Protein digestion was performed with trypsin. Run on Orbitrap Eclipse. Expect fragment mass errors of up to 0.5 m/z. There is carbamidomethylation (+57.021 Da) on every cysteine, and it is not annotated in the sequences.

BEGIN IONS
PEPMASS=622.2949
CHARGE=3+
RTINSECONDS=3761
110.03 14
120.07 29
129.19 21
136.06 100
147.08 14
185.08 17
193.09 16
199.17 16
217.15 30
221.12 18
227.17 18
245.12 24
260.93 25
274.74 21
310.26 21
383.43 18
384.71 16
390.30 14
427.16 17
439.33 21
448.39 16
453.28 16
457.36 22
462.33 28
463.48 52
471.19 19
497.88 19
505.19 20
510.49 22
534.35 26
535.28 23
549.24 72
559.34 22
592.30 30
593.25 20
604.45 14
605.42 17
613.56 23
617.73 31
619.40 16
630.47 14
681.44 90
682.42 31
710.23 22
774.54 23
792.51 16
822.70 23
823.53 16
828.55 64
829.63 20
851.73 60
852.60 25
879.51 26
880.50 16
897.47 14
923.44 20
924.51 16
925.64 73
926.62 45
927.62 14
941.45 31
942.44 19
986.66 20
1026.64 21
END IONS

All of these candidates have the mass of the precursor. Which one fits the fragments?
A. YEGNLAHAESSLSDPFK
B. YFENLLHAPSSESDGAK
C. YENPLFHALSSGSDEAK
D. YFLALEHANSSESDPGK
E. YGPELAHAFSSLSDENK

Choice E (YGPELAHAFSSLSDENK). Count the b and y ions that match: 5 for A, 7 for B, 10 for C, 4 for D and 17 for E.

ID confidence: high, 99%
Peak annotations: 110.03 -> Imm-H, 120.07 -> Imm-F, 129.19 -> y1-H2O+, 136.06 -> Imm-Y, 147.08 -> y1+, 193.09 -> a2+, 221.12 -> b2+, 384.71 -> b7++, 390.30 -> y3+, 505.19 -> y4+, 549.24 -> y10++ or y15+++, 592.30 -> y5+, 617.73 -> y11++, 710.23 -> y13++, 774.54 -> y14++, 792.51 -> y7+, 851.73 -> y16++, 879.51 -> y8+, 880.50 -> y8+ isotope, 986.66 -> b9+, 1026.64 -> y9+